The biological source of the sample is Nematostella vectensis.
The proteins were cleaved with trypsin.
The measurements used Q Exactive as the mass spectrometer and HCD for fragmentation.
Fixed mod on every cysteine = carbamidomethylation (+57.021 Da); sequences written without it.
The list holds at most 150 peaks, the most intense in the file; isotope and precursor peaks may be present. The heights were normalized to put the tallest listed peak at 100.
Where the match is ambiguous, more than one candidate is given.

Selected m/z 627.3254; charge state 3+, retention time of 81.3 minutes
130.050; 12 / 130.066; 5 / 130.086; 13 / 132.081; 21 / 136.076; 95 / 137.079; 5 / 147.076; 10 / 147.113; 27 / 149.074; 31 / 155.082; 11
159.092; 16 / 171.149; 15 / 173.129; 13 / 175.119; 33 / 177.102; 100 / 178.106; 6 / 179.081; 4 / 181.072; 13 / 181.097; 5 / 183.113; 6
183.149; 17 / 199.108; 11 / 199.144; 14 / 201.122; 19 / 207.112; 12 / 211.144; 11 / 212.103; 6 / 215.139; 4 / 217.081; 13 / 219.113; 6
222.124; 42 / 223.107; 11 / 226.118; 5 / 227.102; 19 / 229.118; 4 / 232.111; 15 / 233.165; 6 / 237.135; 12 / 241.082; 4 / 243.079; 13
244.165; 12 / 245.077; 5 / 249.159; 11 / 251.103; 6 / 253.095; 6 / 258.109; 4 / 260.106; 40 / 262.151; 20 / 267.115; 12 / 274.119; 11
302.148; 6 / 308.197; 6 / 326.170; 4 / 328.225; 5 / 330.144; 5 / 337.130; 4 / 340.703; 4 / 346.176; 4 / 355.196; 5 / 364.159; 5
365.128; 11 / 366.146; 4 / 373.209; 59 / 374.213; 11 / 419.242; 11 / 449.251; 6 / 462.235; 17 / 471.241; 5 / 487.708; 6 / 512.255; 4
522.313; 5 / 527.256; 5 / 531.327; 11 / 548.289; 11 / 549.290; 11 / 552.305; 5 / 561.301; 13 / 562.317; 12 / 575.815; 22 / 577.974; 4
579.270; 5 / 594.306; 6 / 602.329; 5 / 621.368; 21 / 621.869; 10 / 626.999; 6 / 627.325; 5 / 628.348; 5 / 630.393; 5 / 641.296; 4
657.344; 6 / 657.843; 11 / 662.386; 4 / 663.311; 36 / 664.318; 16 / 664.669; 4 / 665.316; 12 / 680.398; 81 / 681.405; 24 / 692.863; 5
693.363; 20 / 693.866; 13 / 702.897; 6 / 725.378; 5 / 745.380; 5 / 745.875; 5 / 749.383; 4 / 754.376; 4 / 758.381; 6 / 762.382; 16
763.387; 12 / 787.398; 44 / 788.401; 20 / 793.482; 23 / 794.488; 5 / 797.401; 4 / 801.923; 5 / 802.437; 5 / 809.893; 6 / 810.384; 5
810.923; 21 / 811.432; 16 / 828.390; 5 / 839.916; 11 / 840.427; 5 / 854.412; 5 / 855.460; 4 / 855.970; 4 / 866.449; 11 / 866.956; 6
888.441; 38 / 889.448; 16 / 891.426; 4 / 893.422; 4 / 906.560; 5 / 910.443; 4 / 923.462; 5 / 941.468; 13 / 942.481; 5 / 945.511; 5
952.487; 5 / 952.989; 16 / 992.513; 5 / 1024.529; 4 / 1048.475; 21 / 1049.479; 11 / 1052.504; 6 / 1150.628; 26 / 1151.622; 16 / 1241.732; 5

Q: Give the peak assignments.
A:
m/z 147.113: y1 +K
m/z 373.209: y3 +PE
m/z 680.398: y6 +PPL
m/z 340.703: y6^2+
m/z 793.482: y7 +I
m/z 906.560: y8 +I
m/z 522.313: y9^2+ +H
m/z 1241.732: y11 +PT
m/z 621.368: y11^2+
m/z 702.897: y12^2+ +Y
m/z 810.923: y14^2+ +ES
m/z 260.106: b2 +MQ
m/z 487.708: b8^2+
m/z 754.376: b13^2+
m/z 130.086: y1-NH3
m/z 130.066: y2-NH3^2+
m/z 355.196: y3-H2O
m/z 662.386: y6-H2O
m/z 801.923: y14-H2O^2+
m/z 866.449: y15-NH3^2+
m/z 243.079: b2-NH3
m/z 745.380: b13-H2O^2+
m/z 232.111: a2
m/z 627.325: parent^3+
m/z 308.197: internal IPP
m/z 449.251: internal PTHI
m/z 136.076: imm(Y)
m/z 137.079: imm(Y) M+1
m/z 374.213: y3 M+1
m/z 621.869: y11^2+ M+1
m/z 681.405: y6 M+1
m/z 745.875: b13-H2O^2+ M+1
m/z 794.488: y7 M+1
m/z 866.956: y15-NH3^2+ M+1

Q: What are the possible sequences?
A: MQESYPTHIIPPLPEK
Probability correct: 99%